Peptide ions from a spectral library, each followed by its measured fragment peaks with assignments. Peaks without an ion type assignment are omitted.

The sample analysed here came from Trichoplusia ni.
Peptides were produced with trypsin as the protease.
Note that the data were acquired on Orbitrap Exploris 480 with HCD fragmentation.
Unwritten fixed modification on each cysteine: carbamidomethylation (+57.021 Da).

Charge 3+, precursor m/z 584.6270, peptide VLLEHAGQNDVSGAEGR
x 129.067; h 3; ion int(AG) | x 185.166; h 42; ion a2+ | x 187.109; h 6; ion int(VS) | x 209.105; h 6; ion int(HA) | x 213.161; h 22; ion b2+ | x 232.142; h 11; ion y2+
x 361.187; h 4; ion y3+ | x 380.196; h 6; ion int(LEH) | x 432.223; h 4; ion y4+ | x 489.245; h 31; ion y5+ | x 576.278; h 100; ion y6+ | x 649.304; h 9; ion y13++
x 663.390; h 6; ion b6+ | x 675.348; h 18; ion y7+ | x 770.367; h 4; ion y15++ | x 790.374; h 6; ion y8+ | x 848.467; h 6; ion b8+ | x 904.421; h 5; ion y9+
x 1077.538; h 17; ion b10+ | x 1089.507; h 10; ion y11+ | x 1160.542; h 7; ion y12+
How sure: 99%

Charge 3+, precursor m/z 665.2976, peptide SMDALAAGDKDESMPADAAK
x 129.103; h 67; ion y1-H2O+ | x 130.087; h 14; ion y1-NH3+ | x 143.083; h 100; ion int(AA) | x 147.114; h 21; ion y1+ | x 187.073; h 12; ion int(DA) | x 191.086; h 88; ion a2+
x 200.105; h 13; ion int(AAG) | x 218.152; h 20; ion y2+ | x 219.081; h 27; ion b2+ | x 284.127; h 21; ion int(PAD) | x 289.190; h 23; ion y3+ | x 300.158; h 22; ion int(DAL)
x 313.189; h 14; ion int(LAAG) | x 334.109; h 39; ion b3+ | x 355.165; h 13; ion int(PADA) | x 371.195; h 13; ion int(DALA) | x 405.148; h 18; ion b4+ | x 500.219; h 8; ion b5-H2O+
x 572.308; h 72; ion y6+ | x 581.782; h 11; ion y11++ | x 667.803; h 17; ion y13++ | x 703.322; h 26; ion y14++ | x 738.843; h 47; ion y15++ | x 790.382; h 18; ion y8+
x 795.385; h 19; ion y16++ | x 830.908; h 12; ion y17++ | x 888.412; h 34; ion y18++ | x 919.429; h 12; ion y9+ | x 1034.456; h 20; ion y10+ | x 1162.565; h 9; ion y11+
x 1334.592; h 10; ion y13+
How sure: 99%